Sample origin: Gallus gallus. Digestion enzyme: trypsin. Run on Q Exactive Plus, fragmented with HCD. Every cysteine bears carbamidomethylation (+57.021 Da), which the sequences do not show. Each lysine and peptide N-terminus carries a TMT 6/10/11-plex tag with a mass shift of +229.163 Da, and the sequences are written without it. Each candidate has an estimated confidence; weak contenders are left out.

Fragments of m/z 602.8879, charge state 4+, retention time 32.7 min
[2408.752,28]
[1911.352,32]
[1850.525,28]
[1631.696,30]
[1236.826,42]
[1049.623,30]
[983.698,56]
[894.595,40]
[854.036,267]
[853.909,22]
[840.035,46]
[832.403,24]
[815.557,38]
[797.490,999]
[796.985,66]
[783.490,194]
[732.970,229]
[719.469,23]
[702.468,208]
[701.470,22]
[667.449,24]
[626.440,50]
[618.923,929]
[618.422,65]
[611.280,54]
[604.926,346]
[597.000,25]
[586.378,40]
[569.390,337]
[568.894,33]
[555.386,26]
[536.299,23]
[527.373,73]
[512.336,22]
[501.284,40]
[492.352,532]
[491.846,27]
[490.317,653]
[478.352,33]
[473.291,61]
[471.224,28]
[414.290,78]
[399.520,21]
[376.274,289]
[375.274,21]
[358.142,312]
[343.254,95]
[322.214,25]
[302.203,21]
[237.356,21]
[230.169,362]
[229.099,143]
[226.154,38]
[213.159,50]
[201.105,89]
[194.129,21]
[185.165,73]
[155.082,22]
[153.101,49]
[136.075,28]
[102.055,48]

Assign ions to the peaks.
* 376.274 = y1 +K
* 490.317 = y2 +N
* 302.203 = y3^2 +L
* 702.468 = y4 +V
* 815.557 = y5 +I
* 343.254 = b1 +I
* 414.290 = b2 +A
* 527.373 = b3 +I
* 626.440 = b4 +V
* 983.698 = b5 +K
* 492.352 = b5^2
* 569.390 = b7^2 +PG
* 618.923 = b8^2 +V
* 667.449 = b9^2 +P
* 732.970 = b10^2 +M
* 797.490 = b11^2 +E
* 854.036 = b12^2 +I
* 473.291 = y2-17
* 586.378 = y3-17
* 155.082 = int. PG
* 185.165 = int. IV-28
* 201.105 = int. PM-28
* 213.159 = int. IV
* 229.099 = int. PM
* 358.142 = int. PME
* 471.224 = int. PMEI
* 512.336 = int. KPG
* 611.280 = int. PGVPME
* 102.055 = immonium E
* 230.169 = intact tag

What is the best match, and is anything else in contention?
IAIVKPGVPMEIVLNK
Probability: 99%

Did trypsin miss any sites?
None were missed.

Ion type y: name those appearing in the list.
y1, y2, y3, y4 and y5.

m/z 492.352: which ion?
What appears at m/z 492.352 is b5^2, namely the first 5 residues (IAIVK), charge 2+.

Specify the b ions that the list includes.
b1, b2, b3, b4, b5, b7, b8, b9, b10, b11 and b12.